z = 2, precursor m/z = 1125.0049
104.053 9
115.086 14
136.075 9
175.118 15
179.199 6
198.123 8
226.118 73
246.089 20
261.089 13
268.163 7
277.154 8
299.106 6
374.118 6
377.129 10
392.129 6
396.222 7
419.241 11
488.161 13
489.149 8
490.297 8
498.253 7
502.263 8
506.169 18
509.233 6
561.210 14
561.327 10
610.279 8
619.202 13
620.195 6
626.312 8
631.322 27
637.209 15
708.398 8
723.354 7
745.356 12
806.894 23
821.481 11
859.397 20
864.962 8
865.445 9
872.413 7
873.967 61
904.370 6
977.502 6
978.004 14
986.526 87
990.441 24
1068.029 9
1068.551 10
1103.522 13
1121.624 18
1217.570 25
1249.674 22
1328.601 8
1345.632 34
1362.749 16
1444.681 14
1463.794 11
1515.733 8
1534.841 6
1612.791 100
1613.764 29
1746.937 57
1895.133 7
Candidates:
1) EMMNMPAVQNLMNNPDLMR - 0.99
Mods: none | Molecular formula: C91H153N27O29S5 | Share of listed intensity explained: 45% | Bond coverage: 15 of 18 | Observed mass: 2247.995 Da | Order not shown by the fragments: E1-M2, P15-D16, L17-M18
Fragment assignments: y(14) (1612.791); y(11) (1345.632); y(5) (631.322); y(10) (1217.570); y(8) (990.441); y(14) 2+ (806.894); int MN (246.089); y(7) (859.397); b(4) (506.169); b(5) (637.209); y(1) (175.118); y(12) (1444.681); b(5)-H2O (619.202); b(4)-H2O (488.161); y(9) (1103.522); b(2) (261.089); y(6) (745.356); y(3) (419.241); int MMN (377.129); imm. M (104.053); y(11)-NH3 (1328.601); y(13) (1515.733); b(4)-NH3 (489.149); y(15) 2+ (872.413); int PAV (268.163); int PAVQ (396.222); b(3) (392.129); b(8) (904.370); b(3)-H2O (374.118)
Another precursor seems to contribute: LYPQPDATLQSNVLFATTLR (2+), giving b(2) (277.154); y(4) (490.297); b(4) (502.263); y(6) (708.398); y(7) (821.481); y(10) (1121.624); y(11) (1249.674); y(14) (1534.841); y(16) (1746.937)

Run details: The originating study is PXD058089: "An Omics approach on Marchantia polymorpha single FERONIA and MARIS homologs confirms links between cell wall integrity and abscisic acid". Sample organism: Marchantia polymorpha. Sample conditions: run type: fraction series; material: thallus with rhizoids; pooled conditions: Tak-1, Tak-2, Mpfer-1, Mpmri-1; extract: strong cation exchange fractionation; fraction: SCX fraction 7. The protease used was trypsin. The spectra come from Q Exactive Plus, and fragmentation was by HCD.